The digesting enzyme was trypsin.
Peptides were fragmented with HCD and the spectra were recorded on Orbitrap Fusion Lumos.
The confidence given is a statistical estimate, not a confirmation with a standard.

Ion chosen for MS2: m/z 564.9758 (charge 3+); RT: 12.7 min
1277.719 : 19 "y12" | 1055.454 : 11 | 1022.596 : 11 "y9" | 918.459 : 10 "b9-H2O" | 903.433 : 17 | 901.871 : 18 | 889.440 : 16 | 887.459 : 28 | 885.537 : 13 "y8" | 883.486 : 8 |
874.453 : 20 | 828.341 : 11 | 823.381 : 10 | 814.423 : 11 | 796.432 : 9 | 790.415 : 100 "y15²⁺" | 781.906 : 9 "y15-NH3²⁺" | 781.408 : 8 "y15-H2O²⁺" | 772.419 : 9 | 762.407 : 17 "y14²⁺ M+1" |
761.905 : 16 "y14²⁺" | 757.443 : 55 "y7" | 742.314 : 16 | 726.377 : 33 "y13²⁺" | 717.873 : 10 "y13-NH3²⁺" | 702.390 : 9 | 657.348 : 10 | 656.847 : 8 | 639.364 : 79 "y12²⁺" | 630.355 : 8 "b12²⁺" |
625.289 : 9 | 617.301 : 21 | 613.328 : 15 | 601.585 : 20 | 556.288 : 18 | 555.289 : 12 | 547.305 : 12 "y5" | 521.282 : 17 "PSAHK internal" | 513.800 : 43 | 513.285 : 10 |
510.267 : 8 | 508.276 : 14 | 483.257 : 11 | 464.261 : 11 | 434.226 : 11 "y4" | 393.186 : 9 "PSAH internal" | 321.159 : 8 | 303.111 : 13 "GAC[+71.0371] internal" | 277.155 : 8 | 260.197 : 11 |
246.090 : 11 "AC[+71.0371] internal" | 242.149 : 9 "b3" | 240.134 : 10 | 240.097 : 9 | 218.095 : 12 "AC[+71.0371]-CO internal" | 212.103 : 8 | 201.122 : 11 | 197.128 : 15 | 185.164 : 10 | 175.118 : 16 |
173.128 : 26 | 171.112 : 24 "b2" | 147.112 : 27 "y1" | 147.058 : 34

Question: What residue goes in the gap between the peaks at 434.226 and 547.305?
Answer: The gap is 113.079, which matches leucine or isoleucine (L/I), residue mass 113.084.

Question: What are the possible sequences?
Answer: IGAC[+71.0371]PSAHKPLLGTEK
Match probability: 90%